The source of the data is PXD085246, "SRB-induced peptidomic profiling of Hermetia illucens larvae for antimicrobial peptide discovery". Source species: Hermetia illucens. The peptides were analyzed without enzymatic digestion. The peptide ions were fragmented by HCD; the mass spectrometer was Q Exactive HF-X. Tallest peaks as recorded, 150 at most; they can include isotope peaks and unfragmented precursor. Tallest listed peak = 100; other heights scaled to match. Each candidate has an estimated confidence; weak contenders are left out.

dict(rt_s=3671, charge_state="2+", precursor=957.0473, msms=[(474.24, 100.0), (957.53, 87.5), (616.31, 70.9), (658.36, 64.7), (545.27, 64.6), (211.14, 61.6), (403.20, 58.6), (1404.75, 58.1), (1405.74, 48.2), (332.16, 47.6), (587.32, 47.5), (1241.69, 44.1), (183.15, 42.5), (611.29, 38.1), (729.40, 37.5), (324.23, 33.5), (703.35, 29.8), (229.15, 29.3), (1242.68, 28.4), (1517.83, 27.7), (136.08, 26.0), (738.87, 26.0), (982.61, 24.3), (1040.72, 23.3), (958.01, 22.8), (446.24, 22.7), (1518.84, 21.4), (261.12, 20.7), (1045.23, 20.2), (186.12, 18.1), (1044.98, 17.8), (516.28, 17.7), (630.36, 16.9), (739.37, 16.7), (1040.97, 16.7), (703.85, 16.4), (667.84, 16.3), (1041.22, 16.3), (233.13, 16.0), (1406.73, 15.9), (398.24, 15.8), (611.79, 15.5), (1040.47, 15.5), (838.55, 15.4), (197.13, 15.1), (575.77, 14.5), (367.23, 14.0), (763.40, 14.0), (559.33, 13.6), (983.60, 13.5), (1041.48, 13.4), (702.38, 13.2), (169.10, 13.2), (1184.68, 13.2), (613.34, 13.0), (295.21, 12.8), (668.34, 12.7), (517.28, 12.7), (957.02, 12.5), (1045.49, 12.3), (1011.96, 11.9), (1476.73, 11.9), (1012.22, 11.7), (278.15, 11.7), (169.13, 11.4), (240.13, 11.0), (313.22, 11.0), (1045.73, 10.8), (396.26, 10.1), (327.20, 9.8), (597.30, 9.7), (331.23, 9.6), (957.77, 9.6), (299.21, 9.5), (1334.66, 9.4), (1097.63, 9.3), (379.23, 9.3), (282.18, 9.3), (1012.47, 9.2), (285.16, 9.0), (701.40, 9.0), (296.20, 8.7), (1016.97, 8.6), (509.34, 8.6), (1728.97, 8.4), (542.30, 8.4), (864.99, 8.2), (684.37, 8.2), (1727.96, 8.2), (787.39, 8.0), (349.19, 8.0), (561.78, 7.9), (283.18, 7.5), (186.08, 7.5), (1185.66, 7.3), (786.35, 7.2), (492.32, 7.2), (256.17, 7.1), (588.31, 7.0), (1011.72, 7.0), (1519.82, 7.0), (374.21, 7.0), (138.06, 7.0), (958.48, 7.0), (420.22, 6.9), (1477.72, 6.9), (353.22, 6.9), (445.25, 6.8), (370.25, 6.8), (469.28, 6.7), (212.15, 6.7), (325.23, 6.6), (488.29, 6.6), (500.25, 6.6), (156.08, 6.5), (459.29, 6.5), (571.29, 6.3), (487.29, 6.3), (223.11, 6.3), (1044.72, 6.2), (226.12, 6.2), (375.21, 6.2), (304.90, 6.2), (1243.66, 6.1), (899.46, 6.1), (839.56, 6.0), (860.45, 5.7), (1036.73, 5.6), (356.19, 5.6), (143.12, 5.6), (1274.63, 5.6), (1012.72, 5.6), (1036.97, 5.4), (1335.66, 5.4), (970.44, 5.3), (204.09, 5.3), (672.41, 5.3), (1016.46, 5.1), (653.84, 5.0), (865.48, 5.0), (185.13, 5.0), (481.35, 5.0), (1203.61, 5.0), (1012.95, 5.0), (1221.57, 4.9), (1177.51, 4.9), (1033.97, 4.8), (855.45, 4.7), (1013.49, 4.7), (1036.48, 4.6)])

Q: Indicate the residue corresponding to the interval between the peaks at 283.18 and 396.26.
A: The interval measures 113.08 and matches leucine or isoleucine (L/I), residue mass 113.08.

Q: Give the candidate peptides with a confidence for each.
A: GKPIIYGSDGSPAVRAVLL - very high

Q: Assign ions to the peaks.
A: y8 at 838.55 | y10 at 982.61 | y11 at 1097.63 | y13 at 1241.69 | y14 at 1404.75 | y15 at 1517.83 | y17 at 1727.96 | b2 at 186.12 | b3 at 283.18 | b4 at 396.26 | b5 at 509.34 | b6 at 672.41 | b2-NH3 at 169.10 | b4-NH3 at 379.23 | b5-NH3 at 492.32 | a5 at 481.35 | Y immonium at 136.08 | y8 iso1 at 839.56 | y13 iso1 at 1242.68 | y14 iso1 at 1405.74 | y15 iso1 at 1518.84 | y17 iso1 at 1728.97